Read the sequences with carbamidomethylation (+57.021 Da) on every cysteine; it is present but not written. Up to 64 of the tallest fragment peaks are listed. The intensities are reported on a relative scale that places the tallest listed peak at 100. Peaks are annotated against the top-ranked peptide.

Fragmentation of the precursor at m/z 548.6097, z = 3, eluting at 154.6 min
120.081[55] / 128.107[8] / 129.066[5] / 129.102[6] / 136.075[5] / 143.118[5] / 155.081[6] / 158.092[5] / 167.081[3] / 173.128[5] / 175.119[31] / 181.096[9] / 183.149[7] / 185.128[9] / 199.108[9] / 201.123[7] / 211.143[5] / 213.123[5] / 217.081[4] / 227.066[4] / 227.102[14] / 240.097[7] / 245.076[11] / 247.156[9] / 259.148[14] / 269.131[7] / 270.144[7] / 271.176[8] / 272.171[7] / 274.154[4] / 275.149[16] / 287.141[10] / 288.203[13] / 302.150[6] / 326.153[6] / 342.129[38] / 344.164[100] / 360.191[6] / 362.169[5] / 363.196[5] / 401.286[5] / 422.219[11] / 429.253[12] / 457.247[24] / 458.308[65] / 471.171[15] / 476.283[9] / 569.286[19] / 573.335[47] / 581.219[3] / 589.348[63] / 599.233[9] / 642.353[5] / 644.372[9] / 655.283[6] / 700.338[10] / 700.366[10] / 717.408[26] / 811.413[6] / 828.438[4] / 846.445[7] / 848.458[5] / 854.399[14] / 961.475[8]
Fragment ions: 175.119 y1 +R | 288.203 y2 +L | 401.286 y3 +L | 458.308 y4 +G | 589.348 y5 +M | 717.408 y6 +Q | 846.445 y7 +E | 961.475 y8 +D | 287.141 b2 +(ac)-IM | 344.164 b3 +G | 457.247 b4 +I | 158.092 y1-NH3 | 271.176 y2-NH3 | 828.438 y7-H2O | 269.131 b2-H2O | 326.153 b3-H2O | 128.107 a1 | 259.148 a2 | 429.253 a4 | 183.149 int(IP-CO) | 199.108 int(PE-CO) | 211.143 int(IP) | 217.081 int(ED-CO) | 227.066 int(ED-H2O) | 227.102 int(PE) | 245.076 int(ED) | 302.150 int(MGI) | 342.129 int(PED) | 471.171 int(PEDE) | 599.233 int(PEDEQ)
Assignment: (ac)-IMGIPEDEQMGLLR (confidence 0.85)
Modified residues: acetylation on the N-terminus; Precursor error: +0.9 ppm; Intensity explained: 61%; Bonds covered: 11 of 13; Protein: Myosin-9 (Myh9, Q8VDD5); Protein positions: 328-341; Taxon: Mus musculus; Neutral mass: 1642.807 Da

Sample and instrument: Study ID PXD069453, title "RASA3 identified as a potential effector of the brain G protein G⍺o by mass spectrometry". Sample origin: Mus musculus. The sample: material: whole brain lysate immunoprecipitate; treatment: anti-Gαo IP, GTPγS; dose: 100 µM nucleotide; extract: gel plug in-gel tryptic digest. The digest was prepared with trypsin. The mass spectrometer was Q Exactive Plus.